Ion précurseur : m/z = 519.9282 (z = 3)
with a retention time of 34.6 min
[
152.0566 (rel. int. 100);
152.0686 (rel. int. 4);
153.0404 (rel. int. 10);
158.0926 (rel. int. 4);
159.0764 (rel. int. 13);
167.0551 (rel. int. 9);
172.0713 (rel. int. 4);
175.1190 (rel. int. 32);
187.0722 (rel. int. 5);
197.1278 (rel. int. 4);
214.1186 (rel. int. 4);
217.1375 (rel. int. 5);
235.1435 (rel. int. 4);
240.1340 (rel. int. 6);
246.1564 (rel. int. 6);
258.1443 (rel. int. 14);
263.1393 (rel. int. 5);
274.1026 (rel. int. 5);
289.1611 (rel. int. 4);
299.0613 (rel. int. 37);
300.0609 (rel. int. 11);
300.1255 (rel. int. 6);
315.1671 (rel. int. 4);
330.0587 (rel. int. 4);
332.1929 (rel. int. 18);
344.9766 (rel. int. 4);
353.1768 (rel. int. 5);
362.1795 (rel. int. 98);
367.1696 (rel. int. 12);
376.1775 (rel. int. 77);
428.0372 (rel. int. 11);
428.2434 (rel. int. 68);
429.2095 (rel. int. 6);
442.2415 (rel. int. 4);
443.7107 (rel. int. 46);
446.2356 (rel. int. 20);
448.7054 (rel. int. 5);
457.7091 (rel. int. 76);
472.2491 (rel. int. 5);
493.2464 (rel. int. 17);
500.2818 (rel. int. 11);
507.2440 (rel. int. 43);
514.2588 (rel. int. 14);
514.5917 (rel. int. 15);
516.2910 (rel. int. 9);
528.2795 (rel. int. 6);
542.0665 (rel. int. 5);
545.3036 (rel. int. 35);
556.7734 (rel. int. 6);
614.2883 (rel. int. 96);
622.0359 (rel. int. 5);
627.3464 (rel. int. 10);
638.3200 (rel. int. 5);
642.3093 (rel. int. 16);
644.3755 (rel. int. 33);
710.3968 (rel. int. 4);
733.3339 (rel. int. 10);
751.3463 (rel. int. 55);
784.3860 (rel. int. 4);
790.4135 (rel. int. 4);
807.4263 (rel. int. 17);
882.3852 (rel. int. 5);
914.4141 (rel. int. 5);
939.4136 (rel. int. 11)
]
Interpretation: AVRDGDHYVVNGQK
Conf.: high
Formula: C66H104N22O22
Calculated mass: 1556.7696 Da
Error: -4.3 ppm
Explained intensity: 50%
From protein: Acyl-CoA dehydrogenase family protein (SPO0774, Q5LVC8)
Location: 144-157
Order taken from the database: A1-D4, G5-D6, Q13-K14
Assignments: b6 = 614.2883; b7²⁺ = 376.1775; b8²⁺ = 457.7091; b7 = 751.3463; b9²⁺ = 507.2440; y5 = 545.3036; y6 = 644.3755; y4 = 446.2356; y3 = 332.1929; b12²⁺ = 642.3093; prec-NH3³⁺ M+1 = 514.5917; prec-NH3³⁺ = 514.2588; y2-NH3 = 258.1443; b7-H2O²⁺ = 367.1696; b7-H2O = 733.3339; y6-NH3 = 627.3464; b10²⁺ = 556.7734; y4-NH3 = 429.2095; y5-NH3 = 528.2795; internal-YV = 263.1393; b8 = 914.4141; b8-H2O²⁺ = 448.7054; y3-NH3 = 315.1671; internal-YV-CO = 235.1435; internal-VN = 214.1186; y7-NH3 = 790.4135; internal-NG = 172.0713; b4 = 442.2415

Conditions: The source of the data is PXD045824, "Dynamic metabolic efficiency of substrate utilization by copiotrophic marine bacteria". Species in the dataset: Alteromonas macleodii and Ruegeria pomeroyi DSS-3. Two copiotrophic marine bacteria, Ruegeria pomeroyi DSS-3 and Alteromonas macleodii MIT1002, were grown in batch culture on glucose, acetate, or both at equal carbon equivalents. Growth, uptake, respiration and gene and protein expression were followed through the growth cycle to understand determinants of bacterial growth and carbon use efficiency. Proteomes of biological triplicates were measured by label-free LC-MS/MS. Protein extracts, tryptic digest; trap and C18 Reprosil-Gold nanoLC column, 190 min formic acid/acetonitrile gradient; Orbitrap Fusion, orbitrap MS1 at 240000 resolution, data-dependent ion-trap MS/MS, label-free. Enzyme used for proteolysis: trypsin. Analysis was carried out on Orbitrap Fusion.